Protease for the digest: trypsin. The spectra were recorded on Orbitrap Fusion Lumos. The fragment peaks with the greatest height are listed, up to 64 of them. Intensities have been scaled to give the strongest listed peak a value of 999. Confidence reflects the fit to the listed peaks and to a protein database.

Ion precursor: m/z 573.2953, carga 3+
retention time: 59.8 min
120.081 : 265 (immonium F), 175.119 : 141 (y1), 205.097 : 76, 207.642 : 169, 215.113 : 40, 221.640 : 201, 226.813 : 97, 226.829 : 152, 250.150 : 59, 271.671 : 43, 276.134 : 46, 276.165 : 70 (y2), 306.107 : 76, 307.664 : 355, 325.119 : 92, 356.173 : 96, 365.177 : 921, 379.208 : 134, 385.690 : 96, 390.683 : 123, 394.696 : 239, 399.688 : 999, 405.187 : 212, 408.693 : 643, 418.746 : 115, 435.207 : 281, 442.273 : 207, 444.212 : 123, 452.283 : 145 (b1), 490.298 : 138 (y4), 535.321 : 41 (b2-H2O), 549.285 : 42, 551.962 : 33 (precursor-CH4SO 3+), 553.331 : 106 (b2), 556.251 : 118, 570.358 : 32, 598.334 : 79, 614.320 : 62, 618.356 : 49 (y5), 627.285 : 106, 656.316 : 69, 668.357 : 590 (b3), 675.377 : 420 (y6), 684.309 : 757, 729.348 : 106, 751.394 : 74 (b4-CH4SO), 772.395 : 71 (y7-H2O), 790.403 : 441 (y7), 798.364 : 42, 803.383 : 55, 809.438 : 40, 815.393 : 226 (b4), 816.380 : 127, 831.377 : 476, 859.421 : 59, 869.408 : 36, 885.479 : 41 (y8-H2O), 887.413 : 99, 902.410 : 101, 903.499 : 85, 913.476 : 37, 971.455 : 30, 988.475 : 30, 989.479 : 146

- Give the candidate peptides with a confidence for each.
  1. (tmtpro)-FTDM(ox)IDGQTITR | secure

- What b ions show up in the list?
  b1, b2, b3 and b4.

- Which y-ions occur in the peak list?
  y1, y2, y4, y5, y6 and y7.